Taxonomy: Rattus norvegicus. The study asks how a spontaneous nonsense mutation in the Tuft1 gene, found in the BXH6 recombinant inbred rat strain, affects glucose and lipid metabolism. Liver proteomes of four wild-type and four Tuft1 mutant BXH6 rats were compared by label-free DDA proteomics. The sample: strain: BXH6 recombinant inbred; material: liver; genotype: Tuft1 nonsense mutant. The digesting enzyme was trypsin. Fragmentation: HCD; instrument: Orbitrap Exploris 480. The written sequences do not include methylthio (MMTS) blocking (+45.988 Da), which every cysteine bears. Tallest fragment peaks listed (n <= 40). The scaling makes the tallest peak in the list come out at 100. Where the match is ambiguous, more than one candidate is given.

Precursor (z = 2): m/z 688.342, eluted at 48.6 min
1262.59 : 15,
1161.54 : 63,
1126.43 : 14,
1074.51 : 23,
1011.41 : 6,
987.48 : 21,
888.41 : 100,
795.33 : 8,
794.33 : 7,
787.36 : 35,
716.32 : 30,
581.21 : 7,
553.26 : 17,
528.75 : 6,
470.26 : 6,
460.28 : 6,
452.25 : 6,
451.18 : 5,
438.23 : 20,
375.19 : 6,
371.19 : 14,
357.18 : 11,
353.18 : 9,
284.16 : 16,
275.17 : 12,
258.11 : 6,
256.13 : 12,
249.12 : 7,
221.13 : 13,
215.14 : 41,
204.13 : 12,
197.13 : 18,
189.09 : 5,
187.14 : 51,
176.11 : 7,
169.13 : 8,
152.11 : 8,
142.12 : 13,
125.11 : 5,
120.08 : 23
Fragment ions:
m/z 204.13: y2 +GK
m/z 275.17: y3 +A
m/z 438.23: y4 +Y
m/z 553.26: y5 +D
m/z 716.32: y6 +Y
m/z 787.36: y7 +A
m/z 888.41: y8 +T
m/z 987.48: y9 +V
m/z 1074.51: y10 +S
m/z 1161.54: y11 +S
m/z 1262.59: y12 +T
m/z 215.14: b2 +LT
m/z 528.75: y10-H2O 2+
m/z 197.13: b2-H2O
m/z 284.16: b3-H2O
m/z 371.19: b4-H2O
m/z 470.26: b5-H2O
m/z 187.14: a2
m/z 189.09: internal-TS
m/z 375.19: internal-TSSV
m/z 451.18: internal-TAYD
Proposed peptide: LTSSVTAYDYAGK
Conf.: confident, 99%
PTMs: none
Chemical formula: C61H94N14O22
Calculated monoisotopic mass: 1374.6667 Da
Explained intensity: 75%
Measured neutral mass: 1374.669 Da
Order not shown by the fragments: G12-K13